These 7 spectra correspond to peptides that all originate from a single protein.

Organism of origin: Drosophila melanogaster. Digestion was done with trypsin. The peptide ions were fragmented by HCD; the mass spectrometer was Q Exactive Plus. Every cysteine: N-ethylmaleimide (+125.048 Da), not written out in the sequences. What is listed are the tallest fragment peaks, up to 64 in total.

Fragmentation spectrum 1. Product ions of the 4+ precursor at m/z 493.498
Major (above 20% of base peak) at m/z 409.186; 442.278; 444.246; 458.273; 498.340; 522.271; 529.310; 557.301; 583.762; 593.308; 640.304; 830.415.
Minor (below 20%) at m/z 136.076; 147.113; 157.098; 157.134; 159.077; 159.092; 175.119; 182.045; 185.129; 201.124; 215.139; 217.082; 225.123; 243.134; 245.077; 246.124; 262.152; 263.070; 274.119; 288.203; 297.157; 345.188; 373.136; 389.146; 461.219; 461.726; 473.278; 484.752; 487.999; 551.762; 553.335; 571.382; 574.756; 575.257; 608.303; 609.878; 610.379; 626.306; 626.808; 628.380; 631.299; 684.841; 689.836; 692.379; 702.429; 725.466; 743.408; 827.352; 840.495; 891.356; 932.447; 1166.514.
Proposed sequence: FKM(ox)DRLDEDIVALM(ox)SR
Match probability: 99%
Fragment ions: 175.119 = y1, 262.152 = y2, 297.157 = y5^2, 345.188 = y3-64, 409.186 = y3, 458.273 = y4-64, 461.726 = b7^2, 522.271 = y4, 529.310 = y5-64, 574.756 = b9-18^2, 575.257 = b9-18^2+i, 583.762 = b9^2, 593.308 = y5, 628.380 = y6-64, 631.299 = b10-18^2, 640.304 = b10^2, 689.836 = b11^2, 692.379 = y6, 1166.514 = b9

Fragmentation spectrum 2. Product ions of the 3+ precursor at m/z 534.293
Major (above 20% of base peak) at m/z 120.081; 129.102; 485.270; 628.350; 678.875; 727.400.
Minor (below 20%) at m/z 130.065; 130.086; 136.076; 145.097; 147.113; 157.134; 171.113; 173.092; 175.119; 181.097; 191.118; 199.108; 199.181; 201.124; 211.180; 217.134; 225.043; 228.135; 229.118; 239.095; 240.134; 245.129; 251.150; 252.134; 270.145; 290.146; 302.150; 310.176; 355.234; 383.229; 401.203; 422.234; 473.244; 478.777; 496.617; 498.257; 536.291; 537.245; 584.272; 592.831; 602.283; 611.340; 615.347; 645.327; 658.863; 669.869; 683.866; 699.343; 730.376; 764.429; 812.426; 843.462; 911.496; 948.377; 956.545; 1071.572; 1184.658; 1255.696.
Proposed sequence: FPTAIDILKEYYK
Match probability: 99%
Fragment ions: 120.081 = imm. F, 129.102 = y1-18, 130.086 = y1-17, 136.076 = imm. Y, 145.097 = internal TA-28, 147.113 = y1, 171.113 = internal PT-28, 173.092 = internal TA, 181.097 = internal PT-18, 199.108 = internal PT, 201.124 = internal ID-28, 217.134 = a2, 229.118 = internal ID, 245.129 = b2, 252.134 = internal PTA-18, 270.145 = internal PTA, 310.176 = y2, 383.229 = internal PTAI, 401.203 = internal TAID, 422.234 = y6^2, 473.244 = y3, 478.777 = y7^2, 485.270 = y12^3, 498.257 = internal PTAID, 536.291 = y8^2, 584.272 = y4-18, 592.831 = y9^2, 602.283 = y4, 611.340 = internal PTAIDI, 628.350 = y10^2, 645.327 = b6, 669.869 = y11-18^2, 678.875 = y11^2, 727.400 = y12^2, 730.376 = y5, 843.462 = y6, 956.545 = y7, 1071.572 = y8, 1184.658 = y9, 1255.696 = y10

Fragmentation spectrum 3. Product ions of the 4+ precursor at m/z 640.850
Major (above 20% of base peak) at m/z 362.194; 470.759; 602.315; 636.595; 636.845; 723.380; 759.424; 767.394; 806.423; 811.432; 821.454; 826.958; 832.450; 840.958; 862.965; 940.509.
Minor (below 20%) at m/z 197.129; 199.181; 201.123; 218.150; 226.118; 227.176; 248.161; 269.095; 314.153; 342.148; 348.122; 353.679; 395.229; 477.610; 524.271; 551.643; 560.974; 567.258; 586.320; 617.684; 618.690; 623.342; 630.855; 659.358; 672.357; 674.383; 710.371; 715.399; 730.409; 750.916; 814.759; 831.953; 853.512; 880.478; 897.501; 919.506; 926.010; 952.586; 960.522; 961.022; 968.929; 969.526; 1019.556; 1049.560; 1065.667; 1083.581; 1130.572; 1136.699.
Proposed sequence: KSQLEHILLRPDSYIGSVEFTK
Match probability: 99%
Fragment ions: 199.181 = internal IL-28, 227.176 = internal IL, 248.161 = y2, 353.679 = b6-17^2, 362.194 = b6^2, 395.229 = y3, 477.610 = b12^3, 524.271 = y4, 560.974 = b14^3, 586.320 = b5, 623.342 = y5, 636.595 = precursor-17^4, 636.845 = precursor-17^4+i, 710.371 = y6, 723.380 = b6, 750.916 = b13-17^2, 759.424 = b13^2, 767.394 = y7, 806.423 = y14^2, 811.432 = y21^3, 831.953 = b14-18^2, 832.450 = b14-17^2, 840.958 = b14^2, 862.965 = y15^2, 880.478 = y8, 897.501 = b15^2, 919.506 = y16^2, 926.010 = b16^2, 960.522 = b17-18^2, 961.022 = b17-17^2, 969.526 = b17^2, 1083.581 = b19^2, 1130.572 = y10

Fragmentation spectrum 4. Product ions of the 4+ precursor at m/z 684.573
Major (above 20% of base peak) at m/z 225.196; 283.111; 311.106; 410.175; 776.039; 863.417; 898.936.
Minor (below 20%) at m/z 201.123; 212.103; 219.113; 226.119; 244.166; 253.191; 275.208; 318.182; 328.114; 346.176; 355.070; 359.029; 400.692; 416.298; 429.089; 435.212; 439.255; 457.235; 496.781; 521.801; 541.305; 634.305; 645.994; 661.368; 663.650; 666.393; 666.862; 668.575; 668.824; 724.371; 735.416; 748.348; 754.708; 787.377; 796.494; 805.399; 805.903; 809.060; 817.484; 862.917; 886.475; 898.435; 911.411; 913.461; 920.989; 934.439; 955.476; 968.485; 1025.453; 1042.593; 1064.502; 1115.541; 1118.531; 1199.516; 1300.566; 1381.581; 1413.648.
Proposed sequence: M(ox)YVPTM(ox)IFGHLLTSSNYNDDEKK
Match probability: 99%
Fragment ions: 212.103 = y5^3, 275.208 = y2, 283.111 = a2, 311.106 = b2, 318.182 = internal IFG, 346.176 = b3-64, 410.175 = b3, 634.305 = y5, 668.575 = precursor-64^4, 668.824 = precursor-64^4+i, 748.348 = y6, 776.039 = y20^3, 809.060 = y21^3, 863.417 = y22^3, 911.411 = y7, 934.439 = y16^2, 1025.453 = y8, 1064.502 = y18^2, 1199.516 = y10, 1300.566 = y11, 1413.648 = y12

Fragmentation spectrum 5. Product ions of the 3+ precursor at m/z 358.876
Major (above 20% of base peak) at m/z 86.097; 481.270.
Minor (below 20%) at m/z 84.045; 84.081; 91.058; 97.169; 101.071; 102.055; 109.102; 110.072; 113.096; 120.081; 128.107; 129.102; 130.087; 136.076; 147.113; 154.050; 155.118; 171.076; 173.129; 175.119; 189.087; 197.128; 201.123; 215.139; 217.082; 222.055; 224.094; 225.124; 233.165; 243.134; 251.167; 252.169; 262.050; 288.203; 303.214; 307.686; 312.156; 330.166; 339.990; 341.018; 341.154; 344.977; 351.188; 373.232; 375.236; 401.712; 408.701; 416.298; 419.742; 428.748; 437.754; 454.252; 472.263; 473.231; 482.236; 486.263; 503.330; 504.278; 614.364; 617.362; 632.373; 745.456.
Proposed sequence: LSELESLRK
Match probability: 99%
Fragment ions: 84.045 = imm. E-18, 84.081 = imm. K-17, 86.097 = imm. L/I, 102.055 = imm. E, 129.102 = y1-18, 130.087 = y1-17, 147.113 = y1, 173.129 = a2, 189.087 = internal SE-28, 201.123 = b2, 215.139 = internal EL-28, 217.082 = internal SE, 225.124 = internal EL-18, 243.134 = internal EL, 252.169 = y4^2, 303.214 = y2, 307.686 = y5-18^2, 312.156 = b3-18, 330.166 = b3, 373.232 = y6^2, 416.298 = y3, 428.748 = y7-18^2, 437.754 = y7^2, 472.263 = y8-18^2, 481.270 = y8^2, 503.330 = y4, 614.364 = y5-18, 632.373 = y5, 745.456 = y6

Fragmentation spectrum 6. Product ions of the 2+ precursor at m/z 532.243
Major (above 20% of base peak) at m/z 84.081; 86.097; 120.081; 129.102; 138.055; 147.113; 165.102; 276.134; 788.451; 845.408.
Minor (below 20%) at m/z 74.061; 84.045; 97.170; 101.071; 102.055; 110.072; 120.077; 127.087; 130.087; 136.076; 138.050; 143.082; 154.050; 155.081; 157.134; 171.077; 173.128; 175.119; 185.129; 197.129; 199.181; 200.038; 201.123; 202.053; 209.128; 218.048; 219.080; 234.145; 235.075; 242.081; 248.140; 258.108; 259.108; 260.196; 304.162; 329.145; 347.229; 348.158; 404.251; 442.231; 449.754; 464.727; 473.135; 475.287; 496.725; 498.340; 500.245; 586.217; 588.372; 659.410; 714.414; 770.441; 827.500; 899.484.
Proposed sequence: AM(ox)CDELLK
Match probability: 99%
Fragment ions: 84.045 = imm. E-18, 84.081 = imm. K-17, 86.097 = imm. L/I, 102.055 = imm. E, 129.102 = y1-18, 130.087 = y1-17, 147.113 = y1, 155.081 = b2-64, 219.080 = b2, 260.196 = y2, 464.727 = y7-64^2, 496.725 = y7^2, 500.245 = precursor-64^2, 845.408 = y6
Further peaks fit a co-eluting peptide: FQEALAGLSK [z=2] - 234.145 = y2, 276.134 = b2, 347.229 = y3, 404.251 = y4, 475.287 = y5, 588.372 = y6, 659.410 = y7, 788.451 = y8

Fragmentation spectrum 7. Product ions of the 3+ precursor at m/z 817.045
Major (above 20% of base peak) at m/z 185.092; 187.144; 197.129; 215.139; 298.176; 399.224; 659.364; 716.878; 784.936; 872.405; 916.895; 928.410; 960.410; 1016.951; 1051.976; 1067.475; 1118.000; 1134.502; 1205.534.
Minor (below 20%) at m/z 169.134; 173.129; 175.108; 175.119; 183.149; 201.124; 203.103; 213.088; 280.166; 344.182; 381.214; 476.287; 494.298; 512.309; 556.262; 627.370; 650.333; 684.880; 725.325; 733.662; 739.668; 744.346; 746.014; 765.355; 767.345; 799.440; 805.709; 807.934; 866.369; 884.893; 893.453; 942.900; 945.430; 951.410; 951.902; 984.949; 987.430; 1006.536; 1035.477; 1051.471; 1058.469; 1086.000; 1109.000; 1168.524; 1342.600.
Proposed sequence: LTTTLSTNQM(ox)HAFDQNNCLR
Match probability: 99%
Fragment ions: 173.129 = internal LS-28, 175.108 = internal TT-28, 175.119 = y1, 185.092 = internal TT-18, 187.144 = a2, 197.129 = b2-18, 201.124 = internal LS, 203.103 = internal TT, 215.139 = b2, 298.176 = b3-18, 399.224 = b4-18, 512.309 = b5-18, 744.346 = y5, 866.369 = y13^2, 872.405 = y6, 884.893 = y14-64^2, 916.895 = y14^2, 928.410 = y15-64^2, 951.410 = y15-18^2, 951.902 = y15-17^2, 960.410 = y15^2, 984.949 = y16-64^2, 987.430 = y7, 1016.951 = y16^2, 1035.477 = y17-64^2, 1058.469 = y17-18^2, 1067.475 = y17^2, 1086.000 = y18-64^2, 1109.000 = y18-18^2, 1118.000 = y18^2, 1134.502 = y8, 1168.524 = y19^2, 1205.534 = y9, 1342.600 = y10

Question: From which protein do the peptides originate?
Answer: DNA topoisomerase 2 (Top2, P15348).

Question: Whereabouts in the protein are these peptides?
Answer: KSQLEHILLRPDSYIGSVEFTK (17-38), MYVPTMIFGHLLTSSNYNDDEKK (116-138), FKMDRLDEDIVALMSR (207-222), LTTTLSTNQMHAFDQNNCLR (973-992), FPTAIDILKEYYK (994-1006), AMCDELLK (1054-1061), LSELESLRK (1150-1158).

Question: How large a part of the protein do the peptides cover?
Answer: That is 111 of 1447 residues, so 8%.